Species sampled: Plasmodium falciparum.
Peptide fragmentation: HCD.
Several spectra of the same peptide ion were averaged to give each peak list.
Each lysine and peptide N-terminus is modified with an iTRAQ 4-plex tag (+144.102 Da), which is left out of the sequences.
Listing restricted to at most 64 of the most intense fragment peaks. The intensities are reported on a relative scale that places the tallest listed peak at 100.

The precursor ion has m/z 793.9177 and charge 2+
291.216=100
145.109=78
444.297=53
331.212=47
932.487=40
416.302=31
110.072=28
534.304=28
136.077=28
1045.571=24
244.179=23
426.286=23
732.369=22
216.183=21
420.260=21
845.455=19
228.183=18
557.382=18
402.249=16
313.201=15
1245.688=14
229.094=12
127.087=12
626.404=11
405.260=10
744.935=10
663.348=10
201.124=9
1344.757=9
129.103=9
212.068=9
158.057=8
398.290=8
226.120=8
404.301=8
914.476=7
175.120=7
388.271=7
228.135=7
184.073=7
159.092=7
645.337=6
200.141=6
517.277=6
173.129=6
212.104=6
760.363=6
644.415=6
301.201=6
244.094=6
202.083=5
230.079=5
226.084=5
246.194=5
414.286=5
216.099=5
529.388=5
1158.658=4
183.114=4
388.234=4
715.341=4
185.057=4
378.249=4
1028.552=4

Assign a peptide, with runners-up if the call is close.
VSILSLS(ph)ENEK (confidence 0.99)

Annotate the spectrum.
y1 291.216, tag ion 145.109, b3 444.297, b2 331.212, y7-H3PO4 932.487, a3 416.302, y3 534.304, y8-H3PO4 1045.571, b1 244.179, b3-H2O 426.286, y5-H3PO4 732.369, a1 216.183, y2 420.260, y6-H3PO4 845.455, b4 557.382, y2-H2O 402.249, b2-H2O 313.201, y10-H3PO4 1245.688, b5-H2O 626.404, precursor-H3PO4(2+) 744.935, y4 663.348, int(SI) 201.124, y4-H2O 645.337, y3-NH3 517.277, int(SI-CO) 173.129, b5 644.415, int(EN) 244.094, int(EN-H2O) 226.084, int(EN-CO) 216.099, a4 529.388, y9-H3PO4 1158.658, int(SI-H2O) 183.114

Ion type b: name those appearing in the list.
b1, b2, b3, b4 and b5.

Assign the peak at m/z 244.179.
m/z 244.179 is labelled b1, which refers to the first residue (V), charge 1+.

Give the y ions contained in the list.
y1, y2, y3 and y4.